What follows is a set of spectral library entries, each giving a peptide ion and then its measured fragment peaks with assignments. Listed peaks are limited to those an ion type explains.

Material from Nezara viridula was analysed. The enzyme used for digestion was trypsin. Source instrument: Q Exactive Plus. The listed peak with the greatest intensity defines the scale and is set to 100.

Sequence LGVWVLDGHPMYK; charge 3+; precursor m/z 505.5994
1059.5250 (35) [y9+] 960.4577 (77) [y8+] 847.3729 (41) [y7+] 732.3439 (27) [y6+] 623.3055 (17) [y10++] 615.2966 (19) [y10-NH3++ M+1] 614.7897 (14) [y10-NH3++] 538.2695 (66) [y4+]
530.2677 (22) [y9++] 480.7349 (17) [y8++] 423.1945 (6) [LDGH internal] 366.6771 (6) [y6++] 343.1753 (28) [GVW internal] 310.1754 (16) [y2+] 286.1552 (45) [VW internal] 270.1791 (6) [b3+]
258.1597 (79) [VW-CO internal] 171.1124 (27) [b2+] 159.0914 (100) [immonium W] 157.0970 (5) [GV internal] 147.1126 (17) [y1+] 143.1180 (7) [a2+] 136.0756 (15) [immonium Y] 130.0862 (14) [y1-NH3+]
129.1022 (47) [y1-H2O+] 110.0713 (18) [immonium H]
Conf.: 99%

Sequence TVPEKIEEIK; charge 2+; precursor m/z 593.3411
985.5568 (41) [y8+] 888.5023 (5) [y7+] 759.4605 (12) [y6+] 726.3631 (10) [PEKIEE internal] 631.3698 (6) [y5+] 597.3271 (1) [PEKIE internal] 518.2791 (3) [y4+] 493.2819 (100) [y8++]
484.2759 (4) [y8-H2O++] 468.2829 (1) [PEKI internal] 355.1958 (3) [PEK internal] 260.1971 (14) [y2+] 242.1856 (1) [y2-H2O+] 227.1027 (9) [PE internal] 201.1233 (19) [b2+] 199.1082 (7) [PE-CO internal]
173.1285 (69) [a2+] 147.1125 (15) [y1+] 130.0865 (4) [y1-NH3+] 129.1025 (14) [y1-H2O+] 102.0553 (2) [immonium E] 86.0968 (12) [immonium L/I] 84.0813 (5) [immonium K-NH3] 84.0450 (4) [immonium E-H2O]
Conf.: 99%